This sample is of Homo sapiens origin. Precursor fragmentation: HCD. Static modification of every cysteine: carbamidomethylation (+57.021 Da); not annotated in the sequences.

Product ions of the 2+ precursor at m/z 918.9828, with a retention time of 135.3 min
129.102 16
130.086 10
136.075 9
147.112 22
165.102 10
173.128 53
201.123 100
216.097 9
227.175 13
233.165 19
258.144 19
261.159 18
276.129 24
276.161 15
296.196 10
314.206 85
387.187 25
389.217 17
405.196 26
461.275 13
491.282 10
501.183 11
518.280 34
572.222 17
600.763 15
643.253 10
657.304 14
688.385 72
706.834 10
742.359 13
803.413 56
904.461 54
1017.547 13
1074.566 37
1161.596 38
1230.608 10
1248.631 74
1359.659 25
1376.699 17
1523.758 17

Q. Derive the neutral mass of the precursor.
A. Taking the proton mass 1.00728 off the m/z and then multiplying by 2 gives 1835.951 Da.

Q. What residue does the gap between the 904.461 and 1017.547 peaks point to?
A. Between the peaks lies a gap of 113.086, matching leucine or isoleucine (L/I), for which the residue mass is 113.084.

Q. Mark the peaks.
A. 129.10 -> y1-H2O; 130.09 -> y1-NH3; 147.11 -> y1; 173.13 -> a2; 201.12 -> b2; 216.10 -> internal-QS; 227.18 -> internal-IL; 233.17 -> internal-LF-CO; 258.14 -> y2-H2O; 261.16 -> internal-LF; 296.20 -> b3-H2O; 314.21 -> b3; 387.19 -> y3-H2O; 389.22 -> internal-LFQ; 405.20 -> y3; 461.28 -> b4; 518.28 -> y4; 688.39 -> y6; 803.41 -> y7; 904.46 -> y8; 1017.55 -> y9; 1074.57 -> y10; 1161.60 -> y11; 1230.61 -> y12-H2O; 1248.63 -> y12; 1359.66 -> y13-NH3; 1376.70 -> y13; 1523.76 -> y14

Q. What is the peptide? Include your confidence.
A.
1) SILFQSSGLTN(deam)GIIEEK | 99%

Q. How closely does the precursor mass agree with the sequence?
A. The error is -0.3 ppm, given a calculated m/z of 918.9831.

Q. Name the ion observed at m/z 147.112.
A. m/z 147.112 = y1; the last residue (K), charge 1+.